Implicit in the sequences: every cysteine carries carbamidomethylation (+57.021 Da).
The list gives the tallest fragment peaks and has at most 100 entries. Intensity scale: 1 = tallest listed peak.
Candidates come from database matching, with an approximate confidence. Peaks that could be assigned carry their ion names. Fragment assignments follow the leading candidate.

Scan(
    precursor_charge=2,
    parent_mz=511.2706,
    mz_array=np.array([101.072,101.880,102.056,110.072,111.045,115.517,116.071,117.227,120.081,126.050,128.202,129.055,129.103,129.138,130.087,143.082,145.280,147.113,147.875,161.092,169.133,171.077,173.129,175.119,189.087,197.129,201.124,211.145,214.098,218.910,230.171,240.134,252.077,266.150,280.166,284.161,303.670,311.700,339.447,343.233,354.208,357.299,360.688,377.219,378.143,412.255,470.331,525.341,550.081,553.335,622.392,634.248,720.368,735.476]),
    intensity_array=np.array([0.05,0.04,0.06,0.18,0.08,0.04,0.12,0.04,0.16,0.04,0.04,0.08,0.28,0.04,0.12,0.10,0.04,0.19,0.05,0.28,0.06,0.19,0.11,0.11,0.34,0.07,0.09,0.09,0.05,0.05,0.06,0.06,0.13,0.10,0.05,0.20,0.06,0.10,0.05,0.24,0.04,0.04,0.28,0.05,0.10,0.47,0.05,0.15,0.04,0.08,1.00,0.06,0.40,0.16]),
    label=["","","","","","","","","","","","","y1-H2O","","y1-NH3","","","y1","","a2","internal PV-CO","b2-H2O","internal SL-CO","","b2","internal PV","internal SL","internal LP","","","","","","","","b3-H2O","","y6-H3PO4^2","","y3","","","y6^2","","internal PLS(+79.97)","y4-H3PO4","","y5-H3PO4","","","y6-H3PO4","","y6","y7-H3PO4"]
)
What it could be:
1. TSLPLS(+79.97)PVK - firm
Molecular formula: C43H77N10O16P; Monoisotopic mass: 1020.5257 Da; Precursor error: +1.0 ppm; Bond coverage: 4 of 8; From protein: Ankyrin repeat and LEM domain-containing protein 2 (ANKLE2, Q86XL3); Protein positions: 263-271; Measured neutral mass: 1020.527 Da

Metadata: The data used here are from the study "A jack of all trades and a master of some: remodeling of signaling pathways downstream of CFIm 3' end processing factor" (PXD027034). The sample material stems from Homo sapiens. Sample details: material: cultured cells (cell line). Spectrometer: Q Exactive HF.